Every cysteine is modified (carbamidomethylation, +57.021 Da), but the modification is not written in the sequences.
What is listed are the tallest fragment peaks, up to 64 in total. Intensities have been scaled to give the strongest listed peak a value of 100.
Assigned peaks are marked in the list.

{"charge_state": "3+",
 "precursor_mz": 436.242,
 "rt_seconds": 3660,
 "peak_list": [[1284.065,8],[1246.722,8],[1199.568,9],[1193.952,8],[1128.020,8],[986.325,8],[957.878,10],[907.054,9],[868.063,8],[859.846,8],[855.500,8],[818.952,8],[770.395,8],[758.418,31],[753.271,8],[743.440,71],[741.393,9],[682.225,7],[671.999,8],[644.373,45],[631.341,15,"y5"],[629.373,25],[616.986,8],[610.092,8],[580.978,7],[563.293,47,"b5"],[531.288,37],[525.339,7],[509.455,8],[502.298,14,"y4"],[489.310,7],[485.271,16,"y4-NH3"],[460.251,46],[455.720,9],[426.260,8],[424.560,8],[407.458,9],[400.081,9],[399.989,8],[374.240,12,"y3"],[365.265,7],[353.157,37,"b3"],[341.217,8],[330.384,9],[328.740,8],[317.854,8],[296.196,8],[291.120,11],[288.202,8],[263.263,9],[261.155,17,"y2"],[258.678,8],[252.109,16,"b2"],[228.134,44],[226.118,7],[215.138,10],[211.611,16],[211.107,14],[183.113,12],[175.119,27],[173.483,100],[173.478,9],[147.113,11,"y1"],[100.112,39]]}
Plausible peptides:
  HNTPLLEQLNK | 99%
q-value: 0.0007 | Protein: Eukaryotic translation initiation factor 3 subunit C (CHLRE_04g217550v5, A0A2K3DTD5) | Taxon: Chlamydomonas reinhardtii | Residues whose order the peaks leave open: H1-N2, P4-L5

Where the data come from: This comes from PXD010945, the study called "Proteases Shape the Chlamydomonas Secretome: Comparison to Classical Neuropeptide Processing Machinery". Taxonomy: Chlamydomonas reinhardtii. Recorded for this sample: material: soluble secretome of mating gametes; extract: SDS-PAGE gel slice, tryptic digest. The digestion used trypsin. Spectra were acquired by HCD fragmentation; the instrument was Orbitrap Fusion.